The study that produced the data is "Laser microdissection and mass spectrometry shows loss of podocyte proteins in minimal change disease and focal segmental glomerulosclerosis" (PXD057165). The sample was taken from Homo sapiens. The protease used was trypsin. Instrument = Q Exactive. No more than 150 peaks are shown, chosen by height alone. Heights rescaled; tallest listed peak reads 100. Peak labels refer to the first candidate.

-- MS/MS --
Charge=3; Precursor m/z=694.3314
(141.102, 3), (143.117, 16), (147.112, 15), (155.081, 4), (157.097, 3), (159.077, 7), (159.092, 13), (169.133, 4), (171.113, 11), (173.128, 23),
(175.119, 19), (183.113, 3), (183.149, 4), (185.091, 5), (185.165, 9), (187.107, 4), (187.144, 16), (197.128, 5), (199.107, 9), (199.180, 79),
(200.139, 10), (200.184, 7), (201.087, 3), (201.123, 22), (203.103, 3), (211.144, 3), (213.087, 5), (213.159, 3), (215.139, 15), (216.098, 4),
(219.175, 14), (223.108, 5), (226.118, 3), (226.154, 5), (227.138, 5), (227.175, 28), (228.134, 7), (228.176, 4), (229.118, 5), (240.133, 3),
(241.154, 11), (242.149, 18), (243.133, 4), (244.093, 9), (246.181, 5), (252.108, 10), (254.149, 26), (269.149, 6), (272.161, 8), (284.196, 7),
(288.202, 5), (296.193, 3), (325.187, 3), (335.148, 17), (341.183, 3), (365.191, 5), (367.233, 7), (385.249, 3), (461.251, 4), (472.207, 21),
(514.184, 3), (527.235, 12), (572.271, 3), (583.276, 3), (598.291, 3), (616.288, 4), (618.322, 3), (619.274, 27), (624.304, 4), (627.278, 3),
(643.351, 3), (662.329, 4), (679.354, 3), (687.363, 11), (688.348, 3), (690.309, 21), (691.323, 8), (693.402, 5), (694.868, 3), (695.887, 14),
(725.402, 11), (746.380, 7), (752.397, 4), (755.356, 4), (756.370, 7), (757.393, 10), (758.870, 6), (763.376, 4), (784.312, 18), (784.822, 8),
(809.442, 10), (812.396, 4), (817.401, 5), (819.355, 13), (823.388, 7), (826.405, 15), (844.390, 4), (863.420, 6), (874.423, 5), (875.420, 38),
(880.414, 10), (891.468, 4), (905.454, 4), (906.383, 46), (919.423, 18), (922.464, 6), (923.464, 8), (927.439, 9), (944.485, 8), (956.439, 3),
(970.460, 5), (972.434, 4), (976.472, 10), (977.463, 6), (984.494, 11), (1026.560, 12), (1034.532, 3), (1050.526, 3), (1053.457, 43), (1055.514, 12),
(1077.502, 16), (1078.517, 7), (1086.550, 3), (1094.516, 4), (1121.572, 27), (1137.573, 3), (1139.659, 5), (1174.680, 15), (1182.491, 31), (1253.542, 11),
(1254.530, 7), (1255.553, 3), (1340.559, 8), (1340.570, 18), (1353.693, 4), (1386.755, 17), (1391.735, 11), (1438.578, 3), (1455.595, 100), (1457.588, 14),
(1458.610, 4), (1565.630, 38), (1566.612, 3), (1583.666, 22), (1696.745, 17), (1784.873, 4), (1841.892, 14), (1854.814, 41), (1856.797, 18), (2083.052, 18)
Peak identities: 175.119 is y1+ +R, 335.148 is y2+ +C[+57.0215], 472.207 is y3+ +H, 619.274 is y4+ +F, 690.309 is y5+ +A, 819.355 is y6+ +E, 906.383 is y7+ +S, 1053.457 is y8+ +F, 527.235 is y8++, 1182.491 is y9+ +E, 1253.542 is y10+ +A, 627.278 is y10++, 1340.570 is y11+ +S, 1455.595 is y12+ +N[+0.9840], 1583.666 is y13+ +Q, 1696.745 is y14+ +L, 1854.814 is y16+ +GT, 227.175 is b2+ +II, 284.196 is b3+ +G, 385.249 is b4+ +T, 1438.578 is y12-NH3+, 1565.630 is y13-H2O+, 1566.612 is y13-NH3+, 367.233 is b4-H2O+, 199.180 is a2+, 143.117 is int(IG-CO), 159.077 is int(GT), 171.113 is int(IG), 187.144 is int(TL-CO), 197.128 is int(TL-H2O), 201.087 is int(AE), 215.139 is int(TL), 216.098 is int(QN[+0.9840]-CO), 242.149 is int(LQ), 244.093 is int(QN[+0.9840]), 254.149 is int(IGT-H2O), 272.161 is int(IGT), 200.184 is a2+ isotope, 228.176 is b2+ isotope
Leading candidate: IIGTLQN[+0.9840]SAEFSEAFHC[+57.0215]R
Confidence: 0.98
PTMs: deamidation on N7 and carbamidomethylation on C17 | Elemental formula: C90H137N25O30S | Precursor mass error: +1.9 ppm | Matched intensity: 48% | Protein match: Neprilysin (MME, P08473) | Residues: 719-736 | Neutral mass: 2079.972 Da